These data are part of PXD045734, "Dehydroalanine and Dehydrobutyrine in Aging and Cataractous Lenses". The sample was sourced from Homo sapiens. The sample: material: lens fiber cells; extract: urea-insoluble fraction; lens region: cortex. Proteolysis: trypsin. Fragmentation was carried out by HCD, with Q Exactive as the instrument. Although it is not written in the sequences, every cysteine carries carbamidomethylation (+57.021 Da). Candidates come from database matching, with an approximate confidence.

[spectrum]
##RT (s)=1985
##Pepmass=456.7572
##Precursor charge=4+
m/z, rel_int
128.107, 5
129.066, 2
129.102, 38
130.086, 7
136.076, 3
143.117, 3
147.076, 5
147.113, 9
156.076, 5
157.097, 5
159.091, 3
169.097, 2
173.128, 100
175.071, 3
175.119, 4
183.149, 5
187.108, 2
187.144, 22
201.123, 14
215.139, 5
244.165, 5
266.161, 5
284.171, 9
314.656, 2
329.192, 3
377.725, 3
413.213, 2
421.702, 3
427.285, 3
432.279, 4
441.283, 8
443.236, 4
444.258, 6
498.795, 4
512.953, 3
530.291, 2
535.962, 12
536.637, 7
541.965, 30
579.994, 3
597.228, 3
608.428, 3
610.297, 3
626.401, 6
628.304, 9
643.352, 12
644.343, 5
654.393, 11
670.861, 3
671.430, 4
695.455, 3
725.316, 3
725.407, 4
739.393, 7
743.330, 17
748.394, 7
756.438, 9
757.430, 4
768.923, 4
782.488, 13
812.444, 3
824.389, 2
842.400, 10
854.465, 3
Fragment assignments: {"129.102": "y1-H2O", "130.086": "y1-NH3", "147.076": "int(SS-CO)", "147.113": "y1", "173.128": "a2", "175.071": "int(SS)", "201.123": "b2", "266.161": "y2-H2O", "284.171": "y2", "314.656": "y5 2+", "413.213": "y3", "421.702": "y7 2+", "444.258": "int(SSLR)", "512.953": "y13 3+", "541.965": "y14 3+", "610.297": "y5-H2O", "628.304": "y5", "725.316": "y6-H2O", "725.407": "y12 2+", "743.330": "y6", "768.923": "y13 2+", "812.444": "y14 2+", "824.389": "y7-H2O", "842.400": "y7"}
Rank 1: SLSSLRPIKVDSQEHK
Estimated confidence: 99%
Chemical formula: C78H134N24O26
Precursor error: +5.2 ppm
Share of listed intensity explained: 57%
Backbone bonds with an ion: 9 of 15
Measured neutral mass: 1823.000 Da
Cleavage: one end was not made by the enzyme
Stretches of unproven order: S1-L2, L5-K9, S12-Q13